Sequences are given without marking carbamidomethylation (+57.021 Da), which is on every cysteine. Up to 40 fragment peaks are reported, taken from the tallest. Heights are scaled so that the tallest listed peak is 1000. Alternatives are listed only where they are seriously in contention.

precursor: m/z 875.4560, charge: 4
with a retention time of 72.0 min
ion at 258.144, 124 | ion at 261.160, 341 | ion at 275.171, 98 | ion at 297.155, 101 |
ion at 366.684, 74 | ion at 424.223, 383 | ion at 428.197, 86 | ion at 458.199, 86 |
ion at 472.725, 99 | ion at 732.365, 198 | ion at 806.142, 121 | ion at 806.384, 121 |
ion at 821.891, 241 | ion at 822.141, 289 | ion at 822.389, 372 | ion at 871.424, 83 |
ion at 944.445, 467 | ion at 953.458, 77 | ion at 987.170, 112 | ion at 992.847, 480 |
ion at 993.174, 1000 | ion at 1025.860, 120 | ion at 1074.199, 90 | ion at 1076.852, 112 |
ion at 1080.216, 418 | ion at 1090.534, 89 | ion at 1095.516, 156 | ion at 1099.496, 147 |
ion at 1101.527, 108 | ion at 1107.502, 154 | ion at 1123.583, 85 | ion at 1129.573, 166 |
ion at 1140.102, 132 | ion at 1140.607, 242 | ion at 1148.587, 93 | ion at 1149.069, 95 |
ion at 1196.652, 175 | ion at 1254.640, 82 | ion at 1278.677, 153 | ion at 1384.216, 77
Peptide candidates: {"LFYVPQRPYMTLGTLRDQVIYPDGREDQK": "90%"}
Modified residues: none | Chemical formula: C158H244N42O46S | Theoretical neutral mass: 3497.7766 Da | Precursor mass error: +5.2 ppm | Matched intensity: 61% | Backbone bonds with an ion: 8 of 28 | Protein's organism: Homo sapiens | Observed mass: 3497.795 Da
Peak annotations:
ion at 258.144, 124 y2-17 | ion at 261.160, 341 b2 | ion at 275.171, 98 y2 | ion at 297.155, 101 none |
ion at 366.684, 74 y6^2 | ion at 424.223, 383 b3 | ion at 428.197, 86 none | ion at 458.199, 86 int DGRE |
ion at 472.725, 99 y8^2 | ion at 732.365, 198 y6 | ion at 806.142, 121 none | ion at 806.384, 121 none |
ion at 821.891, 241 none | ion at 822.141, 289 none | ion at 822.389, 372 none | ion at 871.424, 83 none |
ion at 944.445, 467 y8 | ion at 953.458, 77 none | ion at 987.170, 112 none | ion at 992.847, 480 y25^3 |
ion at 993.174, 1000 y25^3 iso1 | ion at 1025.860, 120 y26^3 | ion at 1074.199, 90 none | ion at 1076.852, 112 none |
ion at 1080.216, 418 y27^3 | ion at 1090.534, 89 none | ion at 1095.516, 156 none | ion at 1099.496, 147 none |
ion at 1101.527, 108 none | ion at 1107.502, 154 y9 | ion at 1123.583, 85 none | ion at 1129.573, 166 none |
ion at 1140.102, 132 b19^2 | ion at 1140.607, 242 b19^2 iso1 | ion at 1148.587, 93 none | ion at 1149.069, 95 none |
ion at 1196.652, 175 b20^2 | ion at 1254.640, 82 none | ion at 1278.677, 153 none | ion at 1384.216, 77 b23^2

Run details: The sample was taken from Homo sapiens. The sample: strain: U2OS; treatment: hydroxyurea; time: 24 h; extract: His10-SUMO-2 conjugate purification (denaturing). Protein cleavage by trypsin. Frag. method: HCD.